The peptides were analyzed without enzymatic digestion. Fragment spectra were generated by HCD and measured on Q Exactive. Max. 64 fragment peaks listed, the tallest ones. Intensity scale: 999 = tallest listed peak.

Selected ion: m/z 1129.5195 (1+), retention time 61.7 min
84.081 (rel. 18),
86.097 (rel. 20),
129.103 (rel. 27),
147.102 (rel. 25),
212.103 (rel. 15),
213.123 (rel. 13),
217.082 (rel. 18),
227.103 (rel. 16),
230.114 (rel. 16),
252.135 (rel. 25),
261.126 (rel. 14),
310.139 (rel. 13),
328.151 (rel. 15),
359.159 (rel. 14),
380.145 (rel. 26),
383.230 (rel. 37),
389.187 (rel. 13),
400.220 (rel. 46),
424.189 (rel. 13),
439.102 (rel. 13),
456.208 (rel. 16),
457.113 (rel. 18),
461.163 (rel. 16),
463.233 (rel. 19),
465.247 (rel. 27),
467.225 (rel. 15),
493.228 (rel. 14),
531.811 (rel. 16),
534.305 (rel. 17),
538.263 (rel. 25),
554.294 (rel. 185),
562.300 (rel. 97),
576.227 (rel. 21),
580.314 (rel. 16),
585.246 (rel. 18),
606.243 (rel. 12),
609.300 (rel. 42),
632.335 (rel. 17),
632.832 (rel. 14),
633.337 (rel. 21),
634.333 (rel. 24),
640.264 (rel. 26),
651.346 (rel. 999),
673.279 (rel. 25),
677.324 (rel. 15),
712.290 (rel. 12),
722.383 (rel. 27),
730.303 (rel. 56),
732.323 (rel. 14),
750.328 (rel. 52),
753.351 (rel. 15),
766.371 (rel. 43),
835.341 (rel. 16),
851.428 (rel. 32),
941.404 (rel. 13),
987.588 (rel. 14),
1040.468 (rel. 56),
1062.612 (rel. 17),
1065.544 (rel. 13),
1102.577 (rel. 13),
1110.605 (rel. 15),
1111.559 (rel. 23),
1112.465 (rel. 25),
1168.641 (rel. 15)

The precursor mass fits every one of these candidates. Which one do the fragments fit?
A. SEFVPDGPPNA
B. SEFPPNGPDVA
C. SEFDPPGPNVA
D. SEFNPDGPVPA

C
Matched b and y ion counts: 4 for A, 4 for B, 10 for C and 4 for D.

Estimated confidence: 0.99
Identified fragments: internal PN at 212.103, b2 at 217.082, internal PPG at 252.135, internal DPP at 310.139, y4 at 400.220, internal PPGPN at 463.233, internal PGPNV at 465.247, y6 at 554.294, internal PPGPNV at 562.300, b5 at 576.227, y7 at 651.346, b6 at 673.279, b7-18 at 712.290, b7 at 730.303, y8 at 766.371, b9 at 941.404, b10 at 1040.468